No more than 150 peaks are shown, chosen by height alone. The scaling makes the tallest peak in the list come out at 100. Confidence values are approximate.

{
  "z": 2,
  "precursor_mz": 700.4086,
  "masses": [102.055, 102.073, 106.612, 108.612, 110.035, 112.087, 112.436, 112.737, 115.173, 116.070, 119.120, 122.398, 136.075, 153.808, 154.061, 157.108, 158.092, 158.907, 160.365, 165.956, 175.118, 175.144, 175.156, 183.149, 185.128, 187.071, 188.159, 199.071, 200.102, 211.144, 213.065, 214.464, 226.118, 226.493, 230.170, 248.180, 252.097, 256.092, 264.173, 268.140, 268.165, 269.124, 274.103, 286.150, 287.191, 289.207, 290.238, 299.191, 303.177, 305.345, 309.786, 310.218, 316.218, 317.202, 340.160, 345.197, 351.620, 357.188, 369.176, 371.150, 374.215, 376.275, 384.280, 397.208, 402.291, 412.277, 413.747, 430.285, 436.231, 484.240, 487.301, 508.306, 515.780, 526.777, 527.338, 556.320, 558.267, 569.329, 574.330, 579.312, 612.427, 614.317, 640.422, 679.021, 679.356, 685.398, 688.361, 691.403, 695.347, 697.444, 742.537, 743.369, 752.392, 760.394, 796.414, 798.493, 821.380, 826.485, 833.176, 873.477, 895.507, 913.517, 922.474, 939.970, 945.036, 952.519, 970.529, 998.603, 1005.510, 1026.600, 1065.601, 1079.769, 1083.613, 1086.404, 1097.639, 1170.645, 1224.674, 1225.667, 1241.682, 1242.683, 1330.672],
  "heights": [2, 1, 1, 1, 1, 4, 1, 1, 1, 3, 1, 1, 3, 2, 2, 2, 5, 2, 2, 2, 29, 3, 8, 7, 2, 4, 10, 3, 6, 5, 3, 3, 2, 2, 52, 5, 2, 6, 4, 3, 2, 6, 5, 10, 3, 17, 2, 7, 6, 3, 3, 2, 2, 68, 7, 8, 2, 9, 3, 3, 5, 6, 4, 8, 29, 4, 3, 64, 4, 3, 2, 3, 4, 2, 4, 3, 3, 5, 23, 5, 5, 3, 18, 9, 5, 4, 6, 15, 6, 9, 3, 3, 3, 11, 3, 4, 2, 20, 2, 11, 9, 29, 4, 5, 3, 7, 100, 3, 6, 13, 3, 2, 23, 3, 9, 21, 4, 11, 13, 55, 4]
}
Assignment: [+229.1629]-SLPIGESLAQR (99%)
Formula: C58[13C]4H107N16[15N]O19; Cleavages seen: 10 of 10; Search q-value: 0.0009; Protein: Small ribosomal subunit protein mS39 (Ptcd3, Q14C51); Position in protein: 638-648; Observed mass: 1398.803 Da
Ion assignments:
175.118	y1
303.177	y2
374.215	y3
487.301	y4
574.330	y5
760.394	y7
873.477	y8
970.529	y9
1083.613	y10
317.202	b1
430.285	b2
527.338	b3
640.422	b4
697.444	b5
826.485	b6
913.517	b7
1026.600	b8
1097.639	b9
157.108	y1-H2O
158.092	y1-NH3
286.150	y2-NH3
357.188	y3-NH3
556.320	y5-H2O
743.369	y7-NH3
952.519	y9-H2O
1065.601	y10-H2O
412.277	b2-H2O
895.507	b7-H2O
289.207	a1
402.291	a2
612.427	a4
798.493	a6
998.603	a8
691.403	prec-H2O 2+
183.149	int(LP-CO)
185.128	int(LA)
187.071	int(GE)
200.102	int(AQ)
211.144	int(LP)
256.092	int(GES-H2O)
268.165	int(PIG)
274.103	int(GES)
397.208	int(PIGE)
484.240	int(PIGES)
102.055	imm E
112.087	imm R-NH3
230.170	tag ion

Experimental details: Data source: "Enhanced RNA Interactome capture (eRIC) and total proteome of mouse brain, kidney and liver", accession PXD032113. Sample from Mus musculus. Conditions of this sample: strain: C57BL/6J; genotype: wild type. The protein sample was treated with trypsin for digestion. What were the spectra measured on? Orbitrap Fusion Lumos.